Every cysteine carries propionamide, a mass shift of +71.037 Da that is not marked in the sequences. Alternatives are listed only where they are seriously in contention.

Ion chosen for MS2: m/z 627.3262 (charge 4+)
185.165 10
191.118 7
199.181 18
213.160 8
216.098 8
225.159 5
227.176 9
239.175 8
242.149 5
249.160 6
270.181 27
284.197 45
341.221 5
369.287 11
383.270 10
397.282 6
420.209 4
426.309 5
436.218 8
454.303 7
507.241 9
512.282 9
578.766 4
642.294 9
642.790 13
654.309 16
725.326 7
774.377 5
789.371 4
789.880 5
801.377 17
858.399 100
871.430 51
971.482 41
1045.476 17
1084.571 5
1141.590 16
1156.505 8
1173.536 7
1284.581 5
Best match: GLVLIAFSQYLQQCPFDEHVK - 90%
PTMs: only the fixed ones
Chemical formula: C116H176N28O32S
Theoretical neutral mass: 2505.2726 Da
Precursor error: +1.2 ppm
Explained intensity: 30%
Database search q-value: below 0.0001
Species: Bos taurus
Order not fixed by the main ion series: G1-V3, L4-Q9, Y10-Q12, F16-D17, E18-K21
Explained peaks: 270.18 b3, 436.22 y7^2, 512.28 y4, 642.29 y10-18^2, 642.79 y10-17^2, 725.33 int. PFDEHV, 774.38 y6, 789.37 y12^2, 789.88 y12^2 isotope, 871.43 y7, 1045.48 y8, 1156.51 y9-17, 1173.54 y9
Apparently also in the isolation window: LGLLGFFSTGDK/2 at m/z 627.84, with 284.20 b3, 397.28 b4, 420.21 y4, 454.30 b5, 507.24 y5, 654.31 y6, 801.38 y7, 858.40 y8, 971.48 y9, 1084.57 y10, 1141.59 y11

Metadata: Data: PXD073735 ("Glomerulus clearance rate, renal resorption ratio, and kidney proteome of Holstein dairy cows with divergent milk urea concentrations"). Biological source: Bos taurus. Conditions of this sample: strain: German Holstein; material: kidney cortex and medulla; medium: total mixed ration, 15% crude protein. Digestion enzyme: trypsin. Acquired on Q Exactive HF.